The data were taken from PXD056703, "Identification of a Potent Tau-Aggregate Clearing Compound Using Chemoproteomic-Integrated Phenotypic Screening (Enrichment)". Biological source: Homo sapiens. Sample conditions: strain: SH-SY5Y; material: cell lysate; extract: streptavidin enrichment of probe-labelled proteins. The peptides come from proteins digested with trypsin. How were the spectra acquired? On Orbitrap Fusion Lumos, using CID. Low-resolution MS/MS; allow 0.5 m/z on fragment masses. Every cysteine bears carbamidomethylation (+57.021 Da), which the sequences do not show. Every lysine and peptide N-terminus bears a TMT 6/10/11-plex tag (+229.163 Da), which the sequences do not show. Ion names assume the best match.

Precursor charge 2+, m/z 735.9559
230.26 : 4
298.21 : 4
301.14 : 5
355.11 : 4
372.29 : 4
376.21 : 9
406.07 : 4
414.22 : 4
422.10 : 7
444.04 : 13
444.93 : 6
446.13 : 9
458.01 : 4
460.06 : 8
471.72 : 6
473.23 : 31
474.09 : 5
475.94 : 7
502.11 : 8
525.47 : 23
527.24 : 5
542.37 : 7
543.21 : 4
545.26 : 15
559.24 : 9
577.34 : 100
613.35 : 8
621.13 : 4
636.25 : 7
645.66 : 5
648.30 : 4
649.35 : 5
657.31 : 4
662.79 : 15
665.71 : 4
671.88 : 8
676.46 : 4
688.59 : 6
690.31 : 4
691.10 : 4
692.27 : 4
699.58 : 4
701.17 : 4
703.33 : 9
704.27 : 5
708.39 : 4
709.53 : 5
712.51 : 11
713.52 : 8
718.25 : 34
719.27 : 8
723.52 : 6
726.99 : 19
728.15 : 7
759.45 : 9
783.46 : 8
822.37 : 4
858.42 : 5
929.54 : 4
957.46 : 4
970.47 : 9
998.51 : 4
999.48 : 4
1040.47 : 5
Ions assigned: {"b1+": 301.14, "y1+": 376.21, "b2+": 414.22, "y2+": 473.23, "y2+ isotope": 474.09, "b3+": 542.37, "y9-H2O++": 577.34, "b4+": 613.35, "b5+": 712.51, "prec-H2O++": 726.99, "y5+": 759.45, "b6+": 783.46, "y6+": 858.42, "y7+": 929.54, "b8+": 998.51}
Interpretation: AIQAVATNPK
Estimated probability: 99%
Theoretical neutral mass: 1469.8972 Da | Mass error: +0.1 ppm | Share of listed intensity explained: 40% | Cleavages seen: 8 of 9 | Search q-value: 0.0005 | Protein match: U3 small nucleolar RNA-associated protein 25 homolog (UTP25, Q68CQ4) | Protein positions: 202-211 | Observed mass: 1469.897 Da